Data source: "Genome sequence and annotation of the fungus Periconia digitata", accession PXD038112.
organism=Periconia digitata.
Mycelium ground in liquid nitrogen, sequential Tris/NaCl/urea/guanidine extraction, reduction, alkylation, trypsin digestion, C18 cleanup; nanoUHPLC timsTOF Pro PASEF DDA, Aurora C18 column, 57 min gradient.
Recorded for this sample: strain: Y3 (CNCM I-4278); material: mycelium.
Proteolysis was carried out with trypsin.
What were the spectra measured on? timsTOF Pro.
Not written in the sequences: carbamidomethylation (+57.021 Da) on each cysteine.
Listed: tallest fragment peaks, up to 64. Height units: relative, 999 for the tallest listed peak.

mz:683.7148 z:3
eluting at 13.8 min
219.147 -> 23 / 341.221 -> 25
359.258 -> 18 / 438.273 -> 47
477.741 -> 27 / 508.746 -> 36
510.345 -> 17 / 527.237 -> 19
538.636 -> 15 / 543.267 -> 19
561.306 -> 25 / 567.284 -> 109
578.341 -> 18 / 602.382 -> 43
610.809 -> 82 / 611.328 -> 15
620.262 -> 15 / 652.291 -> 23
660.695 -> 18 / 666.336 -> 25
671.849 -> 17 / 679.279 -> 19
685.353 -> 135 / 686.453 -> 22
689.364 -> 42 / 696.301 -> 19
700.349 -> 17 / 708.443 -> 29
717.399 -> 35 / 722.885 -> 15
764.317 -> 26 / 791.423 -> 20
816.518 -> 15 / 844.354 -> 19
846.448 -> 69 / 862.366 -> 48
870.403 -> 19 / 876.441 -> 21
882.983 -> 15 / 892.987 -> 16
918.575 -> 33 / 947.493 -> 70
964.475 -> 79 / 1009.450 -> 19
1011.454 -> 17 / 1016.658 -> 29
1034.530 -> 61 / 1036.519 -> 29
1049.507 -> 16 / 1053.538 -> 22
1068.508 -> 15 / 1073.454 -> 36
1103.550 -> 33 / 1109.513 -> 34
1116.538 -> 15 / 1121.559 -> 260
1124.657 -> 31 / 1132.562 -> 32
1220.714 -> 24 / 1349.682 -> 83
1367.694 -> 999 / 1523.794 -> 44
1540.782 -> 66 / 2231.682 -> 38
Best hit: APVIKPTPLPASSTHNPPPK, probability 90%
Chemical formula: C94H153N25O26; Mass error: -9.4 ppm; Bonds covered: 7 of 19; Taxon: Periconia digitata; Observed mass: 2048.123 Da; Order taken from the database: A1-K5, P6-T7, P8-L9, P10-A11, S12-T14, H15-N16, P18-K20
Assignments:
219.147 -> 23 <none> / 341.221 -> 25 <y3>
359.258 -> 18 <none> / 438.273 -> 47 <y4>
477.741 -> 27 <none> / 508.746 -> 36 <none>
510.345 -> 17 <none> / 527.237 -> 19 <none>
538.636 -> 15 <none> / 543.267 -> 19 <none>
561.306 -> 25 <none> / 567.284 -> 109 <none>
578.341 -> 18 <b12-17^2> / 602.382 -> 43 <none>
610.809 -> 82 <none> / 611.328 -> 15 <none>
620.262 -> 15 <none> / 652.291 -> 23 <none>
660.695 -> 18 <none> / 666.336 -> 25 <none>
671.849 -> 17 <y13^2> / 679.279 -> 19 <none>
685.353 -> 135 <none> / 686.453 -> 22 <none>
689.364 -> 42 <y6> / 696.301 -> 19 <none>
700.349 -> 17 <none> / 708.443 -> 29 <none>
717.399 -> 35 <none> / 722.885 -> 15 <none>
764.317 -> 26 <none> / 791.423 -> 20 <none>
816.518 -> 15 <none> / 844.354 -> 19 <none>
846.448 -> 69 <b17-17^2> / 862.366 -> 48 <none>
870.403 -> 19 <none> / 876.441 -> 21 <none>
882.983 -> 15 <y17-17^2> / 892.987 -> 16 <none>
918.575 -> 33 <none> / 947.493 -> 70 <none>
964.475 -> 79 <y9> / 1009.450 -> 19 <none>
1011.454 -> 17 <none> / 1016.658 -> 29 <none>
1034.530 -> 61 <none> / 1036.519 -> 29 <none>
1049.507 -> 16 <none> / 1053.538 -> 22 <none>
1068.508 -> 15 <none> / 1073.454 -> 36 <none>
1103.550 -> 33 <none> / 1109.513 -> 34 <none>
1116.538 -> 15 <none> / 1121.559 -> 260 <none>
1124.657 -> 31 <none> / 1132.562 -> 32 <y11>
1220.714 -> 24 <none> / 1349.682 -> 83 <none>
1367.694 -> 999 <none> / 1523.794 -> 44 <y15-17>
1540.782 -> 66 <y15> / 2231.682 -> 38 <none>